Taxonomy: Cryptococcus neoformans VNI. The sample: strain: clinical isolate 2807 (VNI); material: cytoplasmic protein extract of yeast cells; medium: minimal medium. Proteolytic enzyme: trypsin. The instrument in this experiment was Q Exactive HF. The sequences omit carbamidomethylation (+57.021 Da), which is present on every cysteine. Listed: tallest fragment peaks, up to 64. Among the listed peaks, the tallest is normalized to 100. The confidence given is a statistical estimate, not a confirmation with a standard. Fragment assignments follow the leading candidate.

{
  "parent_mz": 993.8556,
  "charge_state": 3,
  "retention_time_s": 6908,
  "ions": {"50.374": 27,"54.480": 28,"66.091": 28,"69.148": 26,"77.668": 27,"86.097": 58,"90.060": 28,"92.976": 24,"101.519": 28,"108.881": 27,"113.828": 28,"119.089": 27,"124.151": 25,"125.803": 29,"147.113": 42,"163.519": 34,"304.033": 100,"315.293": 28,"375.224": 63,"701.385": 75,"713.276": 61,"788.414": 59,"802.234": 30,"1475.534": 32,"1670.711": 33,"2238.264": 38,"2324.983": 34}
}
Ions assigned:
147.113 y1 +K
375.224 y3 +DL
701.385 y7
788.414 y8 +S
86.097 immonium L/I
Suggested sequence: VPLDIHAPATATPTMVIAFGTSSPASADLK (confidence 0.60)
Measured neutral mass: 2978.545 Da